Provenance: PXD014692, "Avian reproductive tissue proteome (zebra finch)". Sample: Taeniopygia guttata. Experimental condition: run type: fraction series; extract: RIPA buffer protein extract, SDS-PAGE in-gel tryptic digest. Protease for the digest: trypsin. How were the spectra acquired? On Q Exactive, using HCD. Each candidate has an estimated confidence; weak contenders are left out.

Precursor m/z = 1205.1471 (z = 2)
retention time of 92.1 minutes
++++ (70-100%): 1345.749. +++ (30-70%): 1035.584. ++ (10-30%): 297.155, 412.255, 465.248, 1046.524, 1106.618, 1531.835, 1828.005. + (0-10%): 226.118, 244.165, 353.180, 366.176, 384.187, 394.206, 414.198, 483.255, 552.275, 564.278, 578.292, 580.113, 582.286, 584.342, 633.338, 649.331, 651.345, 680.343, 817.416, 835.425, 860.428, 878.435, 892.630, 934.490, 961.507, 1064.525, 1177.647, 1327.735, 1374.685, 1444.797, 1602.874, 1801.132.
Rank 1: AASPSPAPQASVPAAAPPSAVATPAPK 0.90
PTMs: none
Molecular formula: C107H173N29O34
Monoisotopic mass: 2408.2700 Da
Precursor error: +4.0 ppm
Matched intensity: 90%
Cleavages seen: 12 of 26
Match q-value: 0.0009
Measured neutral mass: 2408.280 Da
Annotation: 244.165 is y2 | 412.255 is y4 | 584.342 is y6 | 1035.584 is y11 | 1106.618 is y12 | 1177.647 is y13 | 1345.749 is y15 | 1444.797 is y16 | 1531.835 is y17 | 1602.874 is y18 | 1828.005 is y20 | 414.198 is b5 | 582.286 is b7 | 878.435 is b10 | 1064.525 is b12 | 1374.685 is b16 | 1327.735 is y15-H2O | 564.278 is b7-H2O | 860.428 is b10-H2O | 1046.524 is b12-H2O | 226.118 is PQ internal | 297.155 is APQ internal | 353.180 is PSPA internal | 384.187 is PQAS internal | 394.206 is PAPQ internal | 465.248 is PAPQA internal | 483.255 is PQASV internal | 552.275 is PAPQAS internal | 578.292 is PSPAPQ internal